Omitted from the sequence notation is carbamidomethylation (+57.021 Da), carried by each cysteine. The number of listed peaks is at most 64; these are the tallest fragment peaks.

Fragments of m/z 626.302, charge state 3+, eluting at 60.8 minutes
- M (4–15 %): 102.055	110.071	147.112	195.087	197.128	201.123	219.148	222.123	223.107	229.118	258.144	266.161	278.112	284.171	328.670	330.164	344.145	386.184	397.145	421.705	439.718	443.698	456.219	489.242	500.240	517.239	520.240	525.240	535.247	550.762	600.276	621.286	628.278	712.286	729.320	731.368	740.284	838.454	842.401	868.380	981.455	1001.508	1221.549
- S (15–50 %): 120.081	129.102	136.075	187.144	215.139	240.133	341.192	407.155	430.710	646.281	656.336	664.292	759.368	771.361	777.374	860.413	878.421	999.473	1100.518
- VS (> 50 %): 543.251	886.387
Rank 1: EKGGYEITIDDISDGHK (secure)
Elemental formula: C80H125N21O31
Calculated mass: 1875.8850 Da
Matched intensity: 86%
Bond coverage: 13 of 16
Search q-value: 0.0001
From protein: Cytochrome f (petA, P06246)
Residues: 221-237
Peak labels:
  102.055 a1
  110.071 Imm-H
  129.102 y1-H2O
  136.075 Imm-Y
  147.112 y1
  187.144 IT-CO internal
  195.087 GH internal
  197.128 IT-H2O internal
  201.123 IS internal
  215.139 IT internal
  229.118 ID internal
  240.133 b2-H2O
  258.144 b2
  266.161 y2-H2O
  278.112 GGY internal
  284.171 y2
  328.670 y6++
  330.164 TID internal
  341.192 y3
  344.145 IDD internal
  386.184 y7++
  397.145 SDGH internal
  407.155 GGYE internal
  430.710 b8-H2O++
  439.718 b8++
  443.698 y8++
  456.219 y4
  500.240 y9++
  517.239 b5-H2O
  525.240 y5-H2O
  535.247 b5
  543.251 y5
  550.762 y10++
  646.281 b6-H2O
  656.336 y6
  664.292 b6
  759.368 b7-H2O
  771.361 y7
  777.374 b7
  860.413 b8-H2O
  868.380 y8-H2O
  878.421 b8
  886.387 y8
  981.455 y9-H2O
  999.473 y9
  1100.518 y10
  1221.549 b11

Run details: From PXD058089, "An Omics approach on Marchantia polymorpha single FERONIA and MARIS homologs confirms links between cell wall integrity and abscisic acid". Biological source: Marchantia polymorpha. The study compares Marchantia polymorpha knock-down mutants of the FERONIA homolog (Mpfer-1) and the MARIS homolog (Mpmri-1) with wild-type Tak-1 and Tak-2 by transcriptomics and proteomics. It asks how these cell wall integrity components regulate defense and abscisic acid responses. The sample: run type: fraction series; material: thallus with rhizoids; pooled conditions: Tak-1, Tak-2, Mpfer-1, Mpmri-1; extract: strong cation exchange fractionation; fraction: SCX fraction 7. The proteins underwent trypsin digestion. The instrument in this experiment was Q Exactive Plus; ions were fragmented by HCD.